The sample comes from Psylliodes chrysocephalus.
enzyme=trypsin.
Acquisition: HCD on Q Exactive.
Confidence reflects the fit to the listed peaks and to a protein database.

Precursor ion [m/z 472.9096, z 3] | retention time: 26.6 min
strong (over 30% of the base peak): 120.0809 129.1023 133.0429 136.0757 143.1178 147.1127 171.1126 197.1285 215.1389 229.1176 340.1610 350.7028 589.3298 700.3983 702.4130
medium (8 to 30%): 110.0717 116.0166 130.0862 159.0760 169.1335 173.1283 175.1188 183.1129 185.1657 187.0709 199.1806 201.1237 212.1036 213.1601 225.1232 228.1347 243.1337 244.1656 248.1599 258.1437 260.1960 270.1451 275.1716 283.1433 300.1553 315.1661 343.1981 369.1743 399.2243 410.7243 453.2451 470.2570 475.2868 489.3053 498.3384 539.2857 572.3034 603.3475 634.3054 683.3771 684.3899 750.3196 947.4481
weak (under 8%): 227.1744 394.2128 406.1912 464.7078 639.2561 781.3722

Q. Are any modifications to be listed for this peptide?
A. Yes, report carbamidomethylation on C7.

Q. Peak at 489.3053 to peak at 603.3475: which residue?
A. The gap equals 114.0422 and corresponds to asparagine (N), which has a residue mass of 114.0429.

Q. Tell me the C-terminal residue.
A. The residue is lysine (K).

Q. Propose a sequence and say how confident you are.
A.
1. AVLDASC[Carbamidomethyl]PNQITK [0.99]

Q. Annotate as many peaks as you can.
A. y1-H2O = 129.10 | y1-NH3 = 130.09 | imm(C(cam)) = 133.04 | a2 = 143.12 | y1 = 147.11 | b2 = 171.11 | y2 = 248.16 | int LDA = 300.16 | int PNQ = 340.16 | int QIT = 343.20 | y6 2+ = 350.70 | b4 = 399.22 | int PNQI = 453.25 | b5 = 470.26 | y4 = 489.31 | b6-H2O = 539.29 | y5 = 603.35 | y6-NH3 = 683.38 | y6 = 700.40

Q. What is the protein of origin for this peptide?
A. Uncharacterized protein (PSYICH_LOCUS2983, A0A9P0CMK9), residues 194 to 206.